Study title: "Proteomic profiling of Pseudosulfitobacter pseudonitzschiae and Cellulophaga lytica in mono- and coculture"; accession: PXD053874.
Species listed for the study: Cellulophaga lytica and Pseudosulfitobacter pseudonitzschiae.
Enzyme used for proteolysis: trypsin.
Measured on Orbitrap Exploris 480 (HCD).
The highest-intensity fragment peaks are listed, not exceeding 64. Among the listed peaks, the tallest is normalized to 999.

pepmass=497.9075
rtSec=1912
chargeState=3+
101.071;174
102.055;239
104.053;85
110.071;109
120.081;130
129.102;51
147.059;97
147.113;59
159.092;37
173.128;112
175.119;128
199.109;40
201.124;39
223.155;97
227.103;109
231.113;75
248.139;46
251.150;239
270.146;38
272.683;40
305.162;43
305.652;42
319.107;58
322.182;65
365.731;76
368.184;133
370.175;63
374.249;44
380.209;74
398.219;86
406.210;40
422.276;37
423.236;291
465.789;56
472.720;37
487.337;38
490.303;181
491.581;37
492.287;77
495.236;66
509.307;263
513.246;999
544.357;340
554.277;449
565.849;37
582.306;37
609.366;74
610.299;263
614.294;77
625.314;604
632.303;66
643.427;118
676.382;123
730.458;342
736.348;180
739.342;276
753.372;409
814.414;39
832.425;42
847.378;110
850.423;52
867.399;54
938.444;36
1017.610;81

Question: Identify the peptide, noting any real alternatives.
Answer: HLFDPEQAMTFR (firm, 99%)

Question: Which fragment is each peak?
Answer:
m/z 513.246: b4
m/z 625.314: y5
m/z 554.277: y4
m/z 753.372: y6
m/z 423.236: y3
m/z 739.342: b6
m/z 610.299: b5
m/z 102.055: immonium E
m/z 251.150: b2
m/z 736.348: y6-NH3
m/z 101.071: immonium Q
m/z 368.184: y6-H2O++
m/z 120.081: immonium F
m/z 175.119: y1
m/z 110.071: immonium H
m/z 227.103: int PE
m/z 223.155: a2
m/z 398.219: b3
m/z 104.053: immonium M
m/z 380.209: b3-H2O
m/z 495.236: b4-H2O
m/z 370.175: b6++
m/z 867.399: b7
m/z 305.162: y2-NH3
m/z 305.652: b5++
m/z 199.109: int PE-CO
m/z 406.210: y3-NH3
m/z 582.306: a5
m/z 938.444: b8
Likely also present: QFSISSISVGLAKR [z=3] - y3 374.249, y4 487.337, y5 544.357, y6 643.427, y7 730.458, y10 1017.610